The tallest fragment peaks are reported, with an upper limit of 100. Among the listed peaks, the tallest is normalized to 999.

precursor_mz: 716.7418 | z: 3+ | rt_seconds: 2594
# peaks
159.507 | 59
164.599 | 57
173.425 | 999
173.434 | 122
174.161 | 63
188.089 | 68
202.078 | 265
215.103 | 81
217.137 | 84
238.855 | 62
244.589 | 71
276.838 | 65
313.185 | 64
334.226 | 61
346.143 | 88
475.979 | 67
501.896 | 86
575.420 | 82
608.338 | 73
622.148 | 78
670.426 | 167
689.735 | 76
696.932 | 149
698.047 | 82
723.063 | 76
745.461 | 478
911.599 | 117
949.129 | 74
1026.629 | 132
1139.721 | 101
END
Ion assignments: 670.43 [y6]; 911.60 [y8 +LK]; 1026.63 [y9 +D]; 1139.72 [y10 +L]; 696.93 [y13 2+ +GPV]; 745.46 [y14 2+ +P]; 215.10 [b2 +VD]; 346.14 [internal-DVM]
Proposed peptide: VDVMDVPGPVLDLKPVVVTR
Confidence: fairly confident
Source protein: Titin isoform X1 (ttn.2, A0A1S3PNJ9)

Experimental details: The proteins were cleaved with trypsin. Measured on Orbitrap Fusion (HCD).